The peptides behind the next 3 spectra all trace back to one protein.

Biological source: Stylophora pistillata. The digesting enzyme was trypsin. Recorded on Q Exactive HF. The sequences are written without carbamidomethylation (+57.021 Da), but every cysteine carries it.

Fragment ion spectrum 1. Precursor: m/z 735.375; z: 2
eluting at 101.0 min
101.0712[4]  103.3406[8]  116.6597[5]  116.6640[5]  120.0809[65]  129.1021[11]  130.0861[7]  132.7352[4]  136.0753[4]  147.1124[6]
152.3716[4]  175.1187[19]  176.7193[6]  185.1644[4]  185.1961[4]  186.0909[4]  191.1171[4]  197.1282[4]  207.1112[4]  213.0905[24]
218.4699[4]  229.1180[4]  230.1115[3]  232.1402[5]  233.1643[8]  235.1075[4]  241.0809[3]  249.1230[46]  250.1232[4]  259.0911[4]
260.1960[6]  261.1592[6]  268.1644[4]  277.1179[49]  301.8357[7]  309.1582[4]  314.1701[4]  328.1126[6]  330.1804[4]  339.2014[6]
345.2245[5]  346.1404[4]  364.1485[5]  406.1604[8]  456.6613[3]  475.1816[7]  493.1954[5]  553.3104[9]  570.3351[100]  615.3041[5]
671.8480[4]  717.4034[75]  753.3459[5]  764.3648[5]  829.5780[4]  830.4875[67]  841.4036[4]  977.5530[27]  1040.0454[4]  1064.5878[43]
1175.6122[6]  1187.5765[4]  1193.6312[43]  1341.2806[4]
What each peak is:
y1: 175.1187
y2: 232.1402
y3: 345.2245
y5: 570.3351
y6: 717.4034
y7: 830.4875
y8: 977.5530
y9: 1064.5878
y10: 1193.6312
b2: 277.1179
b3: 406.1604
b4: 493.1954
b6: 753.3459
y5-NH3: 553.3104
y10-H2O: 1175.6122
b4-H2O: 475.1816
a2: 249.1230
SF-CO internal: 207.1112
FL-CO internal: 233.1643
SF internal: 235.1075
EE-H2O internal: 241.0809
EE internal: 259.0911
FL internal: 261.1592
PQL internal: 339.2014
ESF-H2O internal: 346.1404
ESF internal: 364.1485
immonium Q: 101.0712
immonium F: 120.0809
Leading candidate: FEESFLFPQLGR - confident, 99%

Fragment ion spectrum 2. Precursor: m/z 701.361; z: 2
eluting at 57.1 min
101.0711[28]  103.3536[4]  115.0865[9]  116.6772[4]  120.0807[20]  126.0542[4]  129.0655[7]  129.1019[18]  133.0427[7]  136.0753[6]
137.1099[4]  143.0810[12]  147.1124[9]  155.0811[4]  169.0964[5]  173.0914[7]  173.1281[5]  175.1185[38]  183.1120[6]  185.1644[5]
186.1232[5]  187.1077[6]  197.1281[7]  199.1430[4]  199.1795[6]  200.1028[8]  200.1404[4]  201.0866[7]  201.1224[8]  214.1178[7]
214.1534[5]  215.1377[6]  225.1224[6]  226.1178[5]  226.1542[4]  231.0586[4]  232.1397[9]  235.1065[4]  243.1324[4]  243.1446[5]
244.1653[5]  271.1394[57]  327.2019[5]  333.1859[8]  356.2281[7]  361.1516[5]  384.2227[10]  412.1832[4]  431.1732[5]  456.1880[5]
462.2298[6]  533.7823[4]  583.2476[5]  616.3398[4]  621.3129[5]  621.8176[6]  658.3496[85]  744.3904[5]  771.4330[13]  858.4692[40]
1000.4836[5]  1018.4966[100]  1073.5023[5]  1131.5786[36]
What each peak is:
y1: 175.1185
y2: 232.1397
y3: 333.1859
y4: 462.2298
y6: 658.3496
y7: 771.4330
y8: 858.4692
y9: 1018.4966
y10: 1131.5786
b2: 143.0810
b3: 271.1394
b4: 384.2227
y9-H2O: 1000.4836
y11-H2O++: 621.3129
a2: 115.0865
a3: 243.1446
a4: 356.2281
SL-CO internal: 173.1281
SL-H2O internal: 183.1120
PV internal: 197.1281
AQ internal: 200.1028
SL internal: 201.1224
ICS internal: 361.1516
immonium Q: 101.0711
immonium C(cam): 133.0427
y11-H2O++ isotope: 621.8176
Leading candidate: AAQICSLPVETGR - confident, 99%

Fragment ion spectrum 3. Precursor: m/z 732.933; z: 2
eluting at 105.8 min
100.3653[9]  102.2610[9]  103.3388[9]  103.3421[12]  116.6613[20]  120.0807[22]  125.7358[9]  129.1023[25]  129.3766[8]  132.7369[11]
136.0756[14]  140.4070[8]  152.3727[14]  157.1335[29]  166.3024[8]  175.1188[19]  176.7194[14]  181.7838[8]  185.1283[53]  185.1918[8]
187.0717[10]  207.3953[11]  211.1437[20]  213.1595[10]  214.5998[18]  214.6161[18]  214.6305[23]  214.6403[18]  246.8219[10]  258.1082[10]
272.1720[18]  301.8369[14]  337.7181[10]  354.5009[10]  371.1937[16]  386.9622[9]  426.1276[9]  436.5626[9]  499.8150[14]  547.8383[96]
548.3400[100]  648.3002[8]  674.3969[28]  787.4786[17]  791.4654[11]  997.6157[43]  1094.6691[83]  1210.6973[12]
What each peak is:
y1: 175.1188
y2: 272.1720
y6: 674.3969
y7: 787.4786
y9: 997.6157
y10: 1094.6691
y10++: 547.8383
b2: 185.1283
b4: 371.1937
b8: 791.4654
a2: 157.1335
AD internal: 187.0717
PL internal: 211.1437
AAD internal: 258.1082
immonium F: 120.0807
y10++ isotope: 548.3400
Leading candidate: LAADPPLLGVFVPR - confident, 99%

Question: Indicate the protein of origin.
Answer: Bystin (bysl, A0A2B4RFQ4).